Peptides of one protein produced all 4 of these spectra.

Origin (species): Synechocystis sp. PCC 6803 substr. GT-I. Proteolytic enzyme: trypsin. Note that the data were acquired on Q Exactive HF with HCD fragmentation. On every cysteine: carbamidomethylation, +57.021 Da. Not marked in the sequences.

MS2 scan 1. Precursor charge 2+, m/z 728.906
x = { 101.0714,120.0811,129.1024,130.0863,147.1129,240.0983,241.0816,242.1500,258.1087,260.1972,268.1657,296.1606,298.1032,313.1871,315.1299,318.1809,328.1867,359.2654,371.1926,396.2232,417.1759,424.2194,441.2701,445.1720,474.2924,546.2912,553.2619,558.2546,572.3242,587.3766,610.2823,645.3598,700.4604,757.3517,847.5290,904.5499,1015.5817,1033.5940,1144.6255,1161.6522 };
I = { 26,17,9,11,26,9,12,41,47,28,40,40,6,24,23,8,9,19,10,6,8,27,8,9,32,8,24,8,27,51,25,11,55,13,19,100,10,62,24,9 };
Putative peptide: (pyro)-QAIQEGFILDVLK
Estimated confidence: 0.99
Runners-up: -
Explained peaks: 147.11: y1, 260.20: y2, 359.27: y3, 474.29: y4, 587.38: y5, 700.46: y6, 847.53: y7, 904.55: y8, 1033.59: y9, 1161.65: y10, 296.16: b3, 424.22: b4, 553.26: b5, 610.28: b6, 757.35: b7, 129.10: y1-H2O, 130.09: y1-NH3, 1015.58: y9-H2O, 1144.63: y10-NH3, 572.32: y10-H2O²⁺, 268.17: a3, 396.22: a4, 240.10: int QE-H2O, 242.15: int IQ, 258.11: int QE, 313.19: int AIQ, 315.13: int QEG, 318.18: int GFI, 328.19: int LDV, 371.19: int IQE, 441.27: int ILDV, 101.07: Q immonium, 120.08: F immonium

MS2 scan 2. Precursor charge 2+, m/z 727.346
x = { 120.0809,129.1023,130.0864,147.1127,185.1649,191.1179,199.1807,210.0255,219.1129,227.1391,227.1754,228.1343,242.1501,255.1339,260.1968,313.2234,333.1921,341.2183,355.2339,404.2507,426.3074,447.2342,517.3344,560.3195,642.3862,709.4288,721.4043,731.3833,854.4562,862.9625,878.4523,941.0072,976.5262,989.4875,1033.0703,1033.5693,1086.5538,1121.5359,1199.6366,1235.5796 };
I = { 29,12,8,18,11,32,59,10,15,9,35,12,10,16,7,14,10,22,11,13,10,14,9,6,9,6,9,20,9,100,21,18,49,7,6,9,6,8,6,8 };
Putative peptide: AFNDQFGNINWK
Estimated confidence: 0.99
Runners-up: -
Explained peaks: 147.11: y1, 333.19: y2, 447.23: y3, 560.32: y4, 731.38: y6, 878.45: y7, 1121.54: y9, 1235.58: y10, 219.11: b2, 129.10: y1-H2O, 130.09: y1-NH3, 989.49: y8-NH3, 191.12: a2, 120.08: F immonium

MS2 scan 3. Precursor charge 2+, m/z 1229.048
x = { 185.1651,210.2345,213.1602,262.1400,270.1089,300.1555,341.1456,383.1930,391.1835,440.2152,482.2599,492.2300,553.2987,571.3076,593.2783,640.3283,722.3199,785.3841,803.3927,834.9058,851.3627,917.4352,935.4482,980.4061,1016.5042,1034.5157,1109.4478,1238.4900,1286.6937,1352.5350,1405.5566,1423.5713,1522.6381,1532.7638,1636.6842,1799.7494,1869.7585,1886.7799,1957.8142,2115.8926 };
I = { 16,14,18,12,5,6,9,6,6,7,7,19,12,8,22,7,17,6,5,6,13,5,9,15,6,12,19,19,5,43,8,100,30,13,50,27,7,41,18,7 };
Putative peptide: VLEGTASYNVANEEEEETTEDK
Estimated confidence: 0.99
Runners-up: -
Explained peaks: 262.14: y2, 391.18: y3, 492.23: y4, 593.28: y5, 722.32: y6, 851.36: y7, 980.41: y8, 1109.45: y9, 1238.49: y10, 1352.54: y11, 1423.57: y12, 1522.64: y13, 1636.68: y14, 1799.75: y15, 1886.78: y16, 1957.81: y17, 2115.89: y19, 213.16: b2, 571.31: b6, 935.45: b9, 1034.52: b10, 1405.56: y12-H2O, 1869.76: y16-NH3, 482.26: b5-H2O, 553.30: b6-H2O, 640.33: b7-H2O, 803.39: b8-H2O, 917.44: b9-H2O, 1016.50: b10-H2O, 185.17: a2, 300.16: int LEG

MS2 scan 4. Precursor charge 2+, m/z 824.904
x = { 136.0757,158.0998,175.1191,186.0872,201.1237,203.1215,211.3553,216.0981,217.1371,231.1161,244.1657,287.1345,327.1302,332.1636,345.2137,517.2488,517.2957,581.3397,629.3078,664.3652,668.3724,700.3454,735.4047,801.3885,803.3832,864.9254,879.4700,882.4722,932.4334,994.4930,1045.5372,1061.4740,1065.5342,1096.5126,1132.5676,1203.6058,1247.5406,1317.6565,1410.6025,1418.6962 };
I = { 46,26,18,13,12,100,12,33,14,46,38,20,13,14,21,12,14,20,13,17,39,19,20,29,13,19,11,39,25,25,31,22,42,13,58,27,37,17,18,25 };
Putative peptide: MVTNASYFAFTATPK
Estimated confidence: 0.99
Runners-up: -
Explained peaks: 244.17: y2, 345.21: y3, 517.30: y5, 664.37: y6, 735.40: y7, 882.47: y8, 1045.54: y9, 1132.57: y10, 1203.61: y11, 1317.66: y12, 1418.70: y13, 231.12: b2, 332.16: b3, 517.25: b5, 203.12: a2, 186.09: int NA, 201.12: int VT, 216.10: int TN, 287.13: int TNA, 136.08: Y immonium

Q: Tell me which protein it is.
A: Type I site-specific deoxyribonuclease chain R (sll8049, Q6ZE43).

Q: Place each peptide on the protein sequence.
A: VLEGTASYNVANEEEEETTEDK (425-446), MVTNASYFAFTATPK (456-470), QAIQEGFILDVLK (500-512), AFNDQFGNINWK (891-902).

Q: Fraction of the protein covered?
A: They cover 6% of the protein, 62 of its 989 residues.